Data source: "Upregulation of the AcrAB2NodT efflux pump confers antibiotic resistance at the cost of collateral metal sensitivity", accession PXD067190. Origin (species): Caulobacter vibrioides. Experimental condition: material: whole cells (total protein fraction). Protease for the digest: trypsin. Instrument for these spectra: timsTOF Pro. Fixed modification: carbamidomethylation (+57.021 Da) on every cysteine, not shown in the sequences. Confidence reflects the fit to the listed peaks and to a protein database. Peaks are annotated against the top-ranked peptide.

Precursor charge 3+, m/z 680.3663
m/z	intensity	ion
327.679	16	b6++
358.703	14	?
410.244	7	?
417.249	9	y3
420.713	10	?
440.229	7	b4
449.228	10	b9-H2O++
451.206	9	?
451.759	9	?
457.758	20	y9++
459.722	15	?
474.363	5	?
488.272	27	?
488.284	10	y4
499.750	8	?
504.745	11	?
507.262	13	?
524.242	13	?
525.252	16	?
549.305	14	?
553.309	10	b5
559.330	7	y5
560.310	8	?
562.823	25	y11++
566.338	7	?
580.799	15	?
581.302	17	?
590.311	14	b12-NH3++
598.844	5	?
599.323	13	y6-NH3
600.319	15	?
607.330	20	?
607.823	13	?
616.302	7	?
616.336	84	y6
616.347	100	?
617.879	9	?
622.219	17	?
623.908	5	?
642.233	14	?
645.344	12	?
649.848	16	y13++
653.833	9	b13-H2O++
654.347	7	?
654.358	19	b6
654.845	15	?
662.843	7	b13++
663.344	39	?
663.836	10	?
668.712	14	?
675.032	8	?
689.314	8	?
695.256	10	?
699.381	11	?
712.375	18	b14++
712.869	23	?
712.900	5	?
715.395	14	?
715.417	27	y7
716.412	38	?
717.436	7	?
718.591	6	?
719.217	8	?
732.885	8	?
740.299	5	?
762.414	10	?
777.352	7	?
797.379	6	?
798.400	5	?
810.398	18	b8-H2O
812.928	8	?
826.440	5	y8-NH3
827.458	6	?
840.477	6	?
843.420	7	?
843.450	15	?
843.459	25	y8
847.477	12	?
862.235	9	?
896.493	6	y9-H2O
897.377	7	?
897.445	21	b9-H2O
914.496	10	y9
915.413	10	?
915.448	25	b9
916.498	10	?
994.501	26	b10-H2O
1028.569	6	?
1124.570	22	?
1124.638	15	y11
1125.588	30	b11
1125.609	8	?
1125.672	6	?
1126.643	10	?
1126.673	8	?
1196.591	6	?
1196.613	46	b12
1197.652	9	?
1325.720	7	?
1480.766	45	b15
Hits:
* ARPDLTSSSPIAQVGAAELR | 99%
Molecular formula: C86H147N27O30; Calculated mass: 2038.0807 Da; Precursor mass error: -1.8 ppm; Protein: TonB-dependent receptor, putative (CC_2820, Q9A4L1); Position in protein: 49-68; Species: Caulobacter vibrioides; Neutral mass: 2038.077 Da; Peptide ends: one end was not made by the enzyme; Residues the ladder does not order: A1-D4, P10-I11, E18-R20